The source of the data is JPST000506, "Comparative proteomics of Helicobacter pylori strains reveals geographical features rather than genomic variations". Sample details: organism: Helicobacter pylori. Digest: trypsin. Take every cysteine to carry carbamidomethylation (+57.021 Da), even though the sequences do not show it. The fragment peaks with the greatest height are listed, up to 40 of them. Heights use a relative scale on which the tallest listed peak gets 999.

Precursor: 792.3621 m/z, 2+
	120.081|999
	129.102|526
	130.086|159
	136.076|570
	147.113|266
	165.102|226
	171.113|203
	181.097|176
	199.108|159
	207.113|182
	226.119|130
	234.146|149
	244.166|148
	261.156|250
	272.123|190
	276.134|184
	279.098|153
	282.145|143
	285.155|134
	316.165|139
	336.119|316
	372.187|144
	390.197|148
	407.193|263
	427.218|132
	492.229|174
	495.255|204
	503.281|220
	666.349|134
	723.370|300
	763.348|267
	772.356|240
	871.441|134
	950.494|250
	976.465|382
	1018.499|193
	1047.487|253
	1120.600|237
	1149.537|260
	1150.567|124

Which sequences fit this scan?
{"YDGVMFVNYSNFK": "99%"}

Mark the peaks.
imm. F at 120.081, imm. Y at 136.076, y1-H2O at 129.102, b3 at 336.119, y1 at 147.113, y9 at 1149.537, y6 at 772.356, y4 at 495.255, y8 at 1018.499, internal DGV at 272.123, internal MFVN at 492.229, y1-NH3 at 130.086, b2 at 279.098, y7-H2O 2+ at 427.218

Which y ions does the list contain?
y1, y4, y6, y8 and y9.